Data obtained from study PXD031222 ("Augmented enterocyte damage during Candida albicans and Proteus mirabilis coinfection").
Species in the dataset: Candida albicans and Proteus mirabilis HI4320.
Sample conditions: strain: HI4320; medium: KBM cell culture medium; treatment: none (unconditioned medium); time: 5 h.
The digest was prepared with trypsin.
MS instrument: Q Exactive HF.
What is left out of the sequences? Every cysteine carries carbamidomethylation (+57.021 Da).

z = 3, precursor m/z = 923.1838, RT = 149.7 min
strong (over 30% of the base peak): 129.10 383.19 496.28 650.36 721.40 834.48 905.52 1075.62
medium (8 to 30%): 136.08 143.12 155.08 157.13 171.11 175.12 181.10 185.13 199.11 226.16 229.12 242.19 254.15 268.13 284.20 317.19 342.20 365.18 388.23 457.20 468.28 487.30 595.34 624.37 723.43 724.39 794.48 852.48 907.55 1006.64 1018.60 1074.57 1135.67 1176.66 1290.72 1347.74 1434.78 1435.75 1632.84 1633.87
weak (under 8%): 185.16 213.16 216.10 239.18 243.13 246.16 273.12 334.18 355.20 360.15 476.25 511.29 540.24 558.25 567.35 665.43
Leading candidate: GILKPGVELVEPTSGNTGIALAYVAAAR [firm, 99%]
Mods: none
Calculated mass: 2766.5280 Da
Precursor mass error: +0.6 ppm
Share of listed intensity explained: 77%
Fragment ions: 136.08 is Y immonium, 143.12 is a2, 155.08 is int(PG), 157.13 is int(IA-28), 171.11 is b2, 175.12 is y1, 181.10 is int(PT-18), 185.13 is int(IA), 185.16 is int(LV-28), 199.11 is int(PT), 213.16 is int(LV), 216.10 is int(NT), 226.16 is int(KP), 229.12 is int(VE), 242.19 is int(LK), 243.13 is int(EL), 246.16 is y2, 254.15 is int(PGV), 273.12 is int(GNT), 284.20 is b3, 317.19 is y3, 334.18 is int(AYV), 342.20 is int(VEL), 360.15 is int(TSGN), 383.19 is int(PGVE), 388.23 is y4, 457.20 is int(PTSGN), 487.30 is y5, 496.28 is int(PGVEL), 558.25 is int(PTSGNT), 595.34 is int(PGVELV), 650.36 is y6, 665.43 is b7, 721.40 is y7, 794.48 is b8, 834.48 is y8, 905.52 is y9, 1006.64 is b10, 1018.60 is y10, 1075.62 is y11, 1135.67 is b11, 1176.66 is y12, 1290.72 is y13, 1347.74 is y14, 1434.78 is y15